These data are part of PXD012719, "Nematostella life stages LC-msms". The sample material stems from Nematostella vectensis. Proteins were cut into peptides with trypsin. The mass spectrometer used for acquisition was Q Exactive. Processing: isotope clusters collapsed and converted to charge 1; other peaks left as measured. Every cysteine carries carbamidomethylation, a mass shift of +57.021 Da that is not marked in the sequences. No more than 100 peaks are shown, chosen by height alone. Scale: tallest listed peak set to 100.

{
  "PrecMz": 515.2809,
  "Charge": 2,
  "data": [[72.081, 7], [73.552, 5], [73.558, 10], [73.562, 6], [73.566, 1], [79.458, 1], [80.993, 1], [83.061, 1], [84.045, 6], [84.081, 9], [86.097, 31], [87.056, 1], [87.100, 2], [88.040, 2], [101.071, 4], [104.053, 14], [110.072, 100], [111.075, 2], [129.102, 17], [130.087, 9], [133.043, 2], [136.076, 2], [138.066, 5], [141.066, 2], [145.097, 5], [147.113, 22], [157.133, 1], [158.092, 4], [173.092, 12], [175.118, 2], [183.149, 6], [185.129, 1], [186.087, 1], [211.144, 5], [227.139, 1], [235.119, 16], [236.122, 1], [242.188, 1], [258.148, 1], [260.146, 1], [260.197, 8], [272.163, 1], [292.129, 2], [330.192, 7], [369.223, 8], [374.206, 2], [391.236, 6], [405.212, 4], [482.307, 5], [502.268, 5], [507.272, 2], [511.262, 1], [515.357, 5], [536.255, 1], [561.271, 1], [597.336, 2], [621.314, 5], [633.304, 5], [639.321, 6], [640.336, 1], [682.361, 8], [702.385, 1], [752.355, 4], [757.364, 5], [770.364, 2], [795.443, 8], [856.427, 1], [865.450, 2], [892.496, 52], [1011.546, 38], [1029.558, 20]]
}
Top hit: HPLYQMLK - 0.99
Modified residues: none
Chemical formula: C48H76N12O11S
Error: -0.5 ppm
Matched intensity: 73%
Bonds covered: 7 of 7
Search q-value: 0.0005
Annotation: imm Q-NH3 at 84.045 | imm K-NH3 at 84.081 | imm L/I at 86.097 | imm L/I+i at 87.100 | imm Q at 101.071 | imm M at 104.053 | imm H at 110.072 | imm H+i at 111.075 | y1-H2O at 129.102 | y1-NH3 at 130.087 | imm Y at 136.076 | y1 at 147.113 | int. PL-CO at 183.149 | int. PL at 211.144 | b2 at 235.119 | b2+i at 236.122 | y2-H2O at 242.188 | y2 at 260.197 | int. YQ at 292.129 | b3-H2O at 330.192 | y3-NH3 at 374.206 | y3 at 391.236 | int. LYQ at 405.212 | y4-NH3 at 502.268 | b4 at 511.262 | int. LYQM at 536.255 | b5-H2O at 621.314 | int. PLYQM at 633.304 | b5 at 639.321 | y5 at 682.361 | b6-H2O at 752.355 | b6 at 770.364 | y6 at 795.443 | y7 at 892.496 | prec at 1029.558